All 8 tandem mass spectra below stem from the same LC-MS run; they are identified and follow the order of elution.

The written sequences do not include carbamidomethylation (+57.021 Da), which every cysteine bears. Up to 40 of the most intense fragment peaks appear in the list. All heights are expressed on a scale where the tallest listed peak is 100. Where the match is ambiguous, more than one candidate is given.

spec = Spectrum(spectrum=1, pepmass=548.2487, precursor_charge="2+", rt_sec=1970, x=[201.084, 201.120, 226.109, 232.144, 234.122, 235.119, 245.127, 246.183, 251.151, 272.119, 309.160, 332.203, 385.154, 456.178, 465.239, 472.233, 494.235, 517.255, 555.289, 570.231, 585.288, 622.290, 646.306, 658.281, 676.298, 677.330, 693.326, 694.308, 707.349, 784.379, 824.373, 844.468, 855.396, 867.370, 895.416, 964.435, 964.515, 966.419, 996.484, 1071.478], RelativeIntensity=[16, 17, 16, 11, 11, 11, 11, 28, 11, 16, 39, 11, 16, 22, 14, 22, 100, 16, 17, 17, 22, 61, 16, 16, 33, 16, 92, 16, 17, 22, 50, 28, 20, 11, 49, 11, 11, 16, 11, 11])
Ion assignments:
494.24,y4
622.29,y5 +Q
693.33,y6 +A
824.37,y7 +M
895.42,y8 +A
201.08,b2 +EA
272.12,b3 +A
676.30,y6-NH3
385.15,b4-H2O
Interpretation: EAAMAQGFDR
Chance of being right: 99%
Other possibilities: none
Modified residues: none
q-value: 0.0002

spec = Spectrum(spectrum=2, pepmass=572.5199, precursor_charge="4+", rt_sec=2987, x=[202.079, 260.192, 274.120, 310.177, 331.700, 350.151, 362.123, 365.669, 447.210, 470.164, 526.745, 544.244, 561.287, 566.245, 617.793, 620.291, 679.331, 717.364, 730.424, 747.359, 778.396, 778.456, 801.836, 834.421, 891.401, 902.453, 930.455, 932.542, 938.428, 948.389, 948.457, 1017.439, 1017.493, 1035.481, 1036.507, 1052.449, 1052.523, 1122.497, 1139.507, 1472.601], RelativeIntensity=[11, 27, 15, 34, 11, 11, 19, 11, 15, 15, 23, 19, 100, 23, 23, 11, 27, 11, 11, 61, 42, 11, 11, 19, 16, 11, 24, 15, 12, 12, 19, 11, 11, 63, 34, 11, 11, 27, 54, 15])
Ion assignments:
260.19,y2 +LK
561.29,y5 +GDE
747.36,y6 +W
948.46,y9 +GGS
1035.48,y10 +S
620.29,y17+++
566.25,b5
679.33,b6 +I
778.40,b7 +V
938.43,b8 +C
526.75,b9++ +N
1139.51,b10 +S
447.21,b12+++ +LS
365.67,y6-NH3++
1122.50,b10-NH3
617.79,b11-H2O++
274.12,internal SW
Interpretation: FSHGHIVCNSLSGGSWGDELK
Chance of being right: 99%
Other possibilities: none
Modified residues: only the fixed ones
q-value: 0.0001

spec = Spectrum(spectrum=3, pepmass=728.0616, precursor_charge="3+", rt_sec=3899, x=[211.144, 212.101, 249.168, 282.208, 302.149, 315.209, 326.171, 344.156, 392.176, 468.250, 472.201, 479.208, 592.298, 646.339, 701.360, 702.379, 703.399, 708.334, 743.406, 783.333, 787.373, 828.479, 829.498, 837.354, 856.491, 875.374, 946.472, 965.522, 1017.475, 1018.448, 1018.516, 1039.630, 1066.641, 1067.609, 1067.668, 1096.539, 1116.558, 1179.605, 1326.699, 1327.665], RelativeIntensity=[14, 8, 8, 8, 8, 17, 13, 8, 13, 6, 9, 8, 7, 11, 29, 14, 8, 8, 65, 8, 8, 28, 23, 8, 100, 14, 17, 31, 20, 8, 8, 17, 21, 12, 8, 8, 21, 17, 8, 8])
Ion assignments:
646.34,y6
1017.48,y10
1116.56,y11 +V
1326.70,y13 +PI
743.41,b7
856.49,b8 +L
1066.64,b10 +PI
1018.52,b20++
Interpretation: RILSESGLPIVAANDLEDAAK
Chance of being right: 90%
Other possibilities: none
Modified residues: none
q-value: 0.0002
From protein: Succinate--CoA ligase [GDP-forming] subunit beta, mitochondrial (SUCLG2, A0A8C7NK30)

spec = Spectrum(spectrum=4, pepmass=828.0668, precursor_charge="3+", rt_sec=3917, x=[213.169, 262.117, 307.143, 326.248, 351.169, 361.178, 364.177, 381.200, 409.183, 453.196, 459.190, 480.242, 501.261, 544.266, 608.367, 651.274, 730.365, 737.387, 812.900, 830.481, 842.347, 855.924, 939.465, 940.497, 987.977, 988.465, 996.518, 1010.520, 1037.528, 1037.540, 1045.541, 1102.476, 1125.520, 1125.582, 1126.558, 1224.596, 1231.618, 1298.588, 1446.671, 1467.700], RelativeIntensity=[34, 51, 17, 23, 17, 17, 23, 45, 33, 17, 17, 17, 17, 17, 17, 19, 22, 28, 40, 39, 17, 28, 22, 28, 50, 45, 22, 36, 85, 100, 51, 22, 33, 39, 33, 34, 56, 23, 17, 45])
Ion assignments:
608.37,y5
939.47,y8 +AME
1010.52,y9 +A
1224.60,y11 +VD
1467.70,y13 +NE
855.92,y16++ +SGV
987.98,y18++ +TY
262.12,b3 +GFG
409.18,b4 +F
Interpretation: GFGFVTYSGVNEVDAAMEARPHK
Chance of being right: 90%
Other possibilities: none
Modified residues: none
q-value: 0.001

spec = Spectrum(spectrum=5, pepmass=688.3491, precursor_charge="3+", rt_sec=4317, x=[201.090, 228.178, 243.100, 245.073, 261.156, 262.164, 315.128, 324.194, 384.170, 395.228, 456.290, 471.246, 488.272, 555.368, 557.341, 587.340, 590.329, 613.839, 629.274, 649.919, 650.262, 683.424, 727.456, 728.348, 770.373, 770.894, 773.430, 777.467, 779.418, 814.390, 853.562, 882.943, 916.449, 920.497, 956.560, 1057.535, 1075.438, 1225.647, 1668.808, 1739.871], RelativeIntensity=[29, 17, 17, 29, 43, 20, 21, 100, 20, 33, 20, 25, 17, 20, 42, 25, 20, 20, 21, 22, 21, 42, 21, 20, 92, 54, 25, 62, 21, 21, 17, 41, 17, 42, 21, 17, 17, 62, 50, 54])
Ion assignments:
261.16,y3 +GGK
773.43,y7
920.50,y8 +F
1225.65,y11 +PAH
1668.81,y15
1739.87,y16 +A
324.19,b3 +[Gln->pyro-Glu]-QVI
395.23,b4 +A
315.13,internal EGQ
Interpretation: [Gln->pyro-Glu]-QVIAEGQEPAHFWVNLGGK
Chance of being right: 90%
Other possibilities: none
Modified residues: cyclisation to pyroglutamate on the N-terminus
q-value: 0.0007

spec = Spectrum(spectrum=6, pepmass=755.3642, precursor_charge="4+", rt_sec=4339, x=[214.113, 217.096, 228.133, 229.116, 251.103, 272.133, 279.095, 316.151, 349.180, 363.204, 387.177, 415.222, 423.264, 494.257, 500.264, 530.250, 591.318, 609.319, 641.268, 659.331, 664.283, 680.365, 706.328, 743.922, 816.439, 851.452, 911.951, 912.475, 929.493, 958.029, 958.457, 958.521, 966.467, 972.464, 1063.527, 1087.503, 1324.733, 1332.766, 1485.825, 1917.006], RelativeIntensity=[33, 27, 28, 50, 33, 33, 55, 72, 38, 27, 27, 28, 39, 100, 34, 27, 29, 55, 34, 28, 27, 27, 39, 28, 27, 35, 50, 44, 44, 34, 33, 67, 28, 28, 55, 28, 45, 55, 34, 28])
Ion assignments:
423.26,y3 +LYK
609.32,y5 +AD
851.45,y7 +EL
1063.53,y9 +PD
911.95,y15++
279.10,b2 +YD
966.47,b8
591.32,y5-H2O
251.10,a2
363.20,internal FKS
Interpretation: YDLDFKSPDDPERYITPDELADLYK
Chance of being right: 90%
Other possibilities: none
Modified residues: none
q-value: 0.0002

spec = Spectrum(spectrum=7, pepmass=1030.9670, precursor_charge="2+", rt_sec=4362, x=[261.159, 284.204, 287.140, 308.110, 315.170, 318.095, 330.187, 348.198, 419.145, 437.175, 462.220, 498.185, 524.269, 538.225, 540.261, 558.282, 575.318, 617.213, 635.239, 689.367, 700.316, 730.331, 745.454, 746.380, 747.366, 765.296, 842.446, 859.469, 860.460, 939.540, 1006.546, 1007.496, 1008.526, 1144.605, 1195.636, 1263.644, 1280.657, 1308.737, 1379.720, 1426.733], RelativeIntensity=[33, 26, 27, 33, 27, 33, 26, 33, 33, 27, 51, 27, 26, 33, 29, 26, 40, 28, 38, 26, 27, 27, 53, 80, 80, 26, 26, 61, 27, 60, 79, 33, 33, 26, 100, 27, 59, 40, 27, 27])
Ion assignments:
261.16,y2 +NK
348.20,y3 +S
575.32,y5 +LN
689.37,y6 +N
746.38,y7 +G
859.47,y8 +I
1006.55,y9 +F
1426.73,y12 +FCL
419.15,b4
330.19,y3-H2O
842.45,y8-NH3
617.21,b6-H2O
315.17,internal LNS
318.10,internal SDD
Interpretation: SESDDTFCLFIGNLNSNK
Chance of being right: 90%
Other possibilities: none
Modified residues: only the fixed ones
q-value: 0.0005

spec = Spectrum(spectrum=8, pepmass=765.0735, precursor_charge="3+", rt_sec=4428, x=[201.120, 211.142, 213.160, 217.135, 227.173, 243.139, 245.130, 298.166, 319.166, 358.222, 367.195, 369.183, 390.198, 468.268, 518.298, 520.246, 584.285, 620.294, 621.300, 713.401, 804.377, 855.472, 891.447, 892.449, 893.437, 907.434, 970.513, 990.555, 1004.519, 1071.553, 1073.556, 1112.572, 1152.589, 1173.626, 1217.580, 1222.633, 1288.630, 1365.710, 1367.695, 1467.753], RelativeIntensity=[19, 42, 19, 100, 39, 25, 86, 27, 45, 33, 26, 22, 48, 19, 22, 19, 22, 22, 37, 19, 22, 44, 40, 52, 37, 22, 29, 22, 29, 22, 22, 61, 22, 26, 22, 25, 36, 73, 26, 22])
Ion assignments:
319.17,y3 +GDK
390.20,y4 +A
620.29,y6 +TE
367.20,y7++ +L
891.45,y9 +SA
1004.52,y10 +L
1222.63,y12 +AF
245.13,b2 +MI
358.22,b3 +I
217.14,a2
Interpretation: MIIIIDDKEAFLSALTEAGDK
Chance of being right: 90%
Other possibilities: none
Modified residues: none
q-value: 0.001

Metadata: The specimen is from Oncorhynchus mykiss. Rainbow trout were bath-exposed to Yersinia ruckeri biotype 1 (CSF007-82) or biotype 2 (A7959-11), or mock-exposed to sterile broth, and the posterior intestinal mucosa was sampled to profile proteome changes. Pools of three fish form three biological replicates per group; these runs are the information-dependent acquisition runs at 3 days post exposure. Conditions of this sample: material: posterior intestinal mucosa; treatment: mock exposure (sterile tryptic soya broth); time: 3 days post exposure; extract: FASP tryptic digest. Proteolysis: trypsin. Mass spectrometer: TripleTOF 5600.